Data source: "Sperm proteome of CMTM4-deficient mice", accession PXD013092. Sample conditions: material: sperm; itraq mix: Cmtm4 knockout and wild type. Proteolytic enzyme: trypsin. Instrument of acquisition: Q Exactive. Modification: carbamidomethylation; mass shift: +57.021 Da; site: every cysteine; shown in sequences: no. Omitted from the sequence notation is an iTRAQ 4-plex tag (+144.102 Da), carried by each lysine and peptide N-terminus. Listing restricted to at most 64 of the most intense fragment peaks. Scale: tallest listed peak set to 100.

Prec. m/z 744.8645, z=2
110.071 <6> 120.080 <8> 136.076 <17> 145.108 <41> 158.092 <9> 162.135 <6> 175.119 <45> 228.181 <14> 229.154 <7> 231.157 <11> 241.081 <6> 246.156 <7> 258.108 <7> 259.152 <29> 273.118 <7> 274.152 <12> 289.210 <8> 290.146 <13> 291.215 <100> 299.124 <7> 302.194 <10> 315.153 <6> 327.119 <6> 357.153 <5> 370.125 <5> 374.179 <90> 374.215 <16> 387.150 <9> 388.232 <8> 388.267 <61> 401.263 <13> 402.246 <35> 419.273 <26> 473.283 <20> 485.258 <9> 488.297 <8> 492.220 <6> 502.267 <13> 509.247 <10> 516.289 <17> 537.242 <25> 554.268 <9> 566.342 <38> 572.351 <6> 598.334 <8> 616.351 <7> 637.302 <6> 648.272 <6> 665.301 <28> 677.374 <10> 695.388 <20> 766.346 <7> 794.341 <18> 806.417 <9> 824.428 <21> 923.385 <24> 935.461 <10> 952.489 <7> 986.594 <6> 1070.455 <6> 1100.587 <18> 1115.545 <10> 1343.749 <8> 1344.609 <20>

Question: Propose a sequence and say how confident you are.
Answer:
#1 NDYQEEFQK - 0.99

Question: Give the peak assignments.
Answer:
| m/z | ion |
|---|---|
| 291.215 | y1+ |
| 374.179 | b2+ |
| 145.108 | tag ion |
| 566.342 | y3+ |
| 402.246 | y2-NH3+ |
| 259.152 | b1+ |
| 665.301 | b4+ |
| 419.273 | y2+ |
| 537.242 | b3+ |
| 923.385 | b6+ |
| 824.428 | y5+ |
| 695.388 | y4+ |
| 794.341 | b5+ |
| 136.076 | imm(Y) |
| 401.263 | y2-H2O+ |
| 231.157 | a1+ |
| 509.247 | a3+ |
| 1115.545 | y7+ |
| 935.461 | y6-NH3+ |
| 677.374 | y4-H2O+ |
| 806.417 | y5-H2O+ |
| 387.150 | QEE internal |
| 120.080 | imm(F) |
| 952.489 | y6+ |
| 258.108 | QE internal |
| 766.346 | a5+ |
| 637.302 | a4+ |
| 1070.455 | b7+ |
| 648.272 | b4-NH3+ |
| 357.153 | b2-NH3+ |